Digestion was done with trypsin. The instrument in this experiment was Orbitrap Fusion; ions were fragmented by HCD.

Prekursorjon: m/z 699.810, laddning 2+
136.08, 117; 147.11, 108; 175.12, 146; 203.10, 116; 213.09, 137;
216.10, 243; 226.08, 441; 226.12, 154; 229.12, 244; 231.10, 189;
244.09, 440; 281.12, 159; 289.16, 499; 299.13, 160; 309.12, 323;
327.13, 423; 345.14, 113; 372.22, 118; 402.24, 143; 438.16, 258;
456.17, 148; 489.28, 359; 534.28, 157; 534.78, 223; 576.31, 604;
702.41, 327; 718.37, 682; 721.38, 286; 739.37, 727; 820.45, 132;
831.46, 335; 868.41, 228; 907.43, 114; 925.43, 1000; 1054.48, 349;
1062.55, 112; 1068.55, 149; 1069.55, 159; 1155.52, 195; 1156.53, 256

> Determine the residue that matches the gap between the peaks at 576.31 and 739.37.
The two peaks differ by 163.06; this matches tyrosine (Y), residue mass 163.06.

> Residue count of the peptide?
13 residues long.

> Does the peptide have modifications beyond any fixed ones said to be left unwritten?
No, none to report.

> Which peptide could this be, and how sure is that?
ENTEGEYSSLGGR
ID confidence: high, 99%

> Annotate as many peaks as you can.
| m/z | ion |
|---|---|
| 175.12 | y1 |
| 289.16 | y3 |
| 402.24 | y4 |
| 489.28 | y5 |
| 576.31 | y6 |
| 739.37 | y7 |
| 868.41 | y8 |
| 925.43 | y9 |
| 1054.48 | y10 |
| 1155.52 | y11 |
| 244.09 | b2 |
| 345.14 | b3 |
| 907.43 | y9-H2O |
| 226.08 | b2-H2O |
| 327.13 | b3-H2O |
| 456.17 | b4-H2O |
| 216.10 | a2 |
| 203.10 | int. TE-CO |
| 213.09 | int. TE-H2O |
| 231.10 | int. TE |
| 136.08 | imm Y |
| 1156.53 | y11 isotope |

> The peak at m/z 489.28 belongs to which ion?
m/z 489.28 is y5: the last 5 residues (SLGGR), charge 1+.

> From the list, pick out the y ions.
y1, y3, y4, y5, y6, y7, y8, y9, y10 and y11.

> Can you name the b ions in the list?
b2 and b3.